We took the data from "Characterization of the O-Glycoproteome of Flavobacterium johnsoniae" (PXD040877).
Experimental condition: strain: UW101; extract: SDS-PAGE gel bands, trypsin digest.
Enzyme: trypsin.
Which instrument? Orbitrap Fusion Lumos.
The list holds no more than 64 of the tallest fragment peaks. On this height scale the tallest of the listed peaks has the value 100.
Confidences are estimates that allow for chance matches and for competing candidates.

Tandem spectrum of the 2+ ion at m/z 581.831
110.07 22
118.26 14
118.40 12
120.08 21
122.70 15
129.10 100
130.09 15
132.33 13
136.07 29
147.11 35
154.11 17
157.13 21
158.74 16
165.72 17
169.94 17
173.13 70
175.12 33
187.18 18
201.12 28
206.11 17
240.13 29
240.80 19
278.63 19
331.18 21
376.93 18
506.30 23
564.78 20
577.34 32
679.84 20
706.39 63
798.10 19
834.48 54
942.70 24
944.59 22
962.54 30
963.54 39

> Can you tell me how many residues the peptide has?
10 residues long.

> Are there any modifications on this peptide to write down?
No modifications to list.

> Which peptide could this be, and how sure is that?
SIQKEAFALR (prob. 0.99)

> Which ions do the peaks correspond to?
120.08,Imm-F
173.13,a(2)
175.12,y(1)
201.12,b(2)
506.30,y(4)
577.34,y(5)
706.39,y(6)
834.48,y(7)
962.54,y(8)

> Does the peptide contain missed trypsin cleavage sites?
No cut occurred after K4, so the count is 1.

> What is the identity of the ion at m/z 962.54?
Identity of m/z 962.54: y(8) - the last 8 residues (QKEAFALR), charge 1+.

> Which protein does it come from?
histidine kinase (Fjoh_4858, A5FAA6), residues 30 to 39.